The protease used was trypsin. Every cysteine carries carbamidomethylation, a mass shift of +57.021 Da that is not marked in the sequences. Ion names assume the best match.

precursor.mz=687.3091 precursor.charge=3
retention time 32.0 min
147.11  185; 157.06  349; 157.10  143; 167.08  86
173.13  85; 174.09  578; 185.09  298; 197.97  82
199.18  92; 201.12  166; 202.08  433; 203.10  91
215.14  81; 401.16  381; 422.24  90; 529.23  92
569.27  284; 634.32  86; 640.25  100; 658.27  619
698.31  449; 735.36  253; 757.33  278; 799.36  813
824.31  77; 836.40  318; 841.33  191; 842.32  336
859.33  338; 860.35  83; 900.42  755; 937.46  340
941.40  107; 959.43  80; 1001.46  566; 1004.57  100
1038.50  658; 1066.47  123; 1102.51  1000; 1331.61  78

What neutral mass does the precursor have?
It is 2058.905 Da, since (m/z − 1.00728) × 3 gives that value.

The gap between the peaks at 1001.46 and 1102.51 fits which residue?
Gap of 101.05 observed, consistent with residue mass 101.05 for threonine (T).

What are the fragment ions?
147.11: y1+, 157.10: internal SP-CO, 167.08: internal SP-H2O, 173.13: internal VT-CO, 174.09: a2+, 185.09: internal SP, 201.12: internal VT, 202.08: b2+, 203.10: internal TT, 401.16: internal PSTD, 422.24: y3+, 529.23: internal PSTDQ, 569.27: y4+, 634.32: y5-CH4SO+, 658.27: internal PSTDQE, 698.31: y5+, 735.36: y6-CH4SO+, 799.36: y6+, 841.33: b8-H2O+, 842.32: b8-NH3+, 859.33: b8+, 900.42: y7+, 937.46: y8-CH4SO+, 941.40: b9-NH3+, 1001.46: y8+, 1038.50: y9-CH4SO+, 1102.51: y9+

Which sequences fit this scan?
  NSPSTDQEVTTTTEM[+15.9949]QFK (0.99)

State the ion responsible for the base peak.
The peak at m/z 1102.51 is y9+: the last 9 residues (TTTTEMQFK), charge 1+.

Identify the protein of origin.
Signal peptide peptidase (SMACR_01271, A0A8S8ZSA4), residues 373 to 390.

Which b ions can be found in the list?
b2 and b8.

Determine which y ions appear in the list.
y1, y3, y4, y5, y6, y7, y8 and y9.